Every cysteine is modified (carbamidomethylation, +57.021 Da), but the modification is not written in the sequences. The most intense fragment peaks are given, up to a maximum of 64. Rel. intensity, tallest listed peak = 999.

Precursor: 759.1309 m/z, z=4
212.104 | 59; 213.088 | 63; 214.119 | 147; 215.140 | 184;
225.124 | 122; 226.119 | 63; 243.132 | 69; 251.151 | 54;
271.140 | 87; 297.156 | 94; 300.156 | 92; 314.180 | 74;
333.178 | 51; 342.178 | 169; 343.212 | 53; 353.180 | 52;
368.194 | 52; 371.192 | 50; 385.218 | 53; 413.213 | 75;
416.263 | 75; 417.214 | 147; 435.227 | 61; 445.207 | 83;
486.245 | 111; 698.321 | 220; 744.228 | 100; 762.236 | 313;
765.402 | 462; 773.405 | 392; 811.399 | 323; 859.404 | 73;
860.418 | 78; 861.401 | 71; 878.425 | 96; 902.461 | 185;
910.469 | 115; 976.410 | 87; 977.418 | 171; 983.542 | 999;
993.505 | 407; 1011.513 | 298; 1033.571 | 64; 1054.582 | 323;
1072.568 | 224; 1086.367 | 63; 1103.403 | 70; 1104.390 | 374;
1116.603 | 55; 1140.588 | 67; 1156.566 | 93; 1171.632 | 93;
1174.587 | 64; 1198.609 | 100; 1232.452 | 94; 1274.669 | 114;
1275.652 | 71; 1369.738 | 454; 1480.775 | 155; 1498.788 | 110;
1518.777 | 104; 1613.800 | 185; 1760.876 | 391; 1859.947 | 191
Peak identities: 251.151 is b2, 416.263 is y3, 765.402 is y6, 811.399 is b8, 902.461 is y7, 910.469 is b9, 993.505 is b10-H2O, 1011.513 is b10, 1072.568 is y9, 1156.566 is b11-H2O, 1171.632 is y10, 1174.587 is b11, 1369.738 is y12, 1480.775 is y13-H2O, 1498.788 is y13, 1613.800 is y14, 1760.876 is y15, 1859.947 is y16
Best candidate: HLGSSLTDVTYVFDEPTVGLHPHDIQR - high, 99%
Modifications: none
Elemental formula: C135H205N37O43
Theoretical neutral mass: 3032.4992 Da
Mass error: -1.5 ppm
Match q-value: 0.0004
Protein: UvrABC system protein A (uvrA2, A0ABY3Z1G7)
Location: 389-415
Taxon: Streptomyces rimosus
Residues the ladder does not order: H1-L2, G3-D8, P16-T17, G19-L20, P22-D24, I25-R27

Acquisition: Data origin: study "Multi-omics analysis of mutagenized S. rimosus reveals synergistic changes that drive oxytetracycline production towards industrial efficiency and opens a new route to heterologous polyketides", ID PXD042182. Source organism: Streptomyces rimosus subsp. rimosus. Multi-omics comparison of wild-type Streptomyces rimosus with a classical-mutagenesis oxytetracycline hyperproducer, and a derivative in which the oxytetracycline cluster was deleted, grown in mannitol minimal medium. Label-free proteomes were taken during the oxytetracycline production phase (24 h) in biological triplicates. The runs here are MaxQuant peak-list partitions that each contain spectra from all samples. Sample details: material: cells. Proteins were digested with trypsin. The data come from Q Exactive HF. Fragment m/z values are singly charged equivalents where a charge could be assigned, and as recorded otherwise.